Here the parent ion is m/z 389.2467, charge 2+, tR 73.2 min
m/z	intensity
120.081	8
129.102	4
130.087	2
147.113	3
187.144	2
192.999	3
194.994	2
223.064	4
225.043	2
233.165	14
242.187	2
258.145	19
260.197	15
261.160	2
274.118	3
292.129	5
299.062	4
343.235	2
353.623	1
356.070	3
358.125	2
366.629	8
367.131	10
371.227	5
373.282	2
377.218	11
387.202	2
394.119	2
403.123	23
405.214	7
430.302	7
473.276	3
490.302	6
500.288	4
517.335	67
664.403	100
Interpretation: IFSGLLK (tentative); else LFSGILK (tentative)
The sequence fits with Ile and with Leu.
Annotated peaks, taking the likeliest candidate:
664.403: y6
517.335: y5
258.145: int(SGL)
260.197: y2
233.165: a2
377.218: a4
120.081: F immonium
430.302: y4
405.214: b4
371.227: int(SGLL)
292.129: int(FSG)
129.102: y1-18
500.288: b5-18
274.118: int(FSG-18)
147.113: y1
373.282: y3
130.087: y1-17
261.160: b2
242.187: y2-18
387.202: b4-18

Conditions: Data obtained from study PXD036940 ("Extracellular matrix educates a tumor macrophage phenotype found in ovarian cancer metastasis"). The sample is from Homo sapiens. Experimental condition: clinical group: ovarian cancer metastasis; extract: ECM enrichment, urea solubilization, trypsin digest. The peptides come from proteins digested with trypsin. Data acquired on Q Exactive.